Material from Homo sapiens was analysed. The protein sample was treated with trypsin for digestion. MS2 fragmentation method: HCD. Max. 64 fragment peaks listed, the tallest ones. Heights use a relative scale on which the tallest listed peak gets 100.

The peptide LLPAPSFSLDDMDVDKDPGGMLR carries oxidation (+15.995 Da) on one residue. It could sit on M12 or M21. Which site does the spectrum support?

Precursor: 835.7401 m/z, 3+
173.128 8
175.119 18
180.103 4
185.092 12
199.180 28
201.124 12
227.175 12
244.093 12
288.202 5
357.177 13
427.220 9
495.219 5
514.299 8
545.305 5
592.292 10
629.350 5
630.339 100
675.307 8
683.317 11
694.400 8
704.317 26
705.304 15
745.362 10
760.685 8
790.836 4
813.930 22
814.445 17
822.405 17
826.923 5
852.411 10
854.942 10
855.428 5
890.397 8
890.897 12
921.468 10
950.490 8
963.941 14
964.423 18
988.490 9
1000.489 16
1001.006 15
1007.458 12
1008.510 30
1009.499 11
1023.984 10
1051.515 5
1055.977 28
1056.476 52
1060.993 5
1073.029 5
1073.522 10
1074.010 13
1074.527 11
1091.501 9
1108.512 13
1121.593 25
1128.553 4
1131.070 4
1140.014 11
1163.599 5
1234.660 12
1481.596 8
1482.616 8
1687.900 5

The ion evidence from y6 at 630.339, y7 at 745.362 and y9 at 988.490 matches a modified M12 and not a modification on M21. The site is M12, that is, LLPAPSFSLDDM(+15.99)DVDKDPGGMLR.

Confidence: almost certain
Explained peaks: [(175.119, "y1"), (288.202, "y2"), (630.339, "y6"), (745.362, "y7"), (988.490, "y9"), (675.307, "y12^2"), (890.397, "y16^2"), (963.941, "y17^2"), (1007.458, "y18^2"), (1055.977, "y19^2"), (1091.501, "y20^2"), (1140.014, "y21^2"), (227.175, "b2"), (199.180, "a2"), (890.897, "y16^2+i"), (1056.476, "y19^2+i")]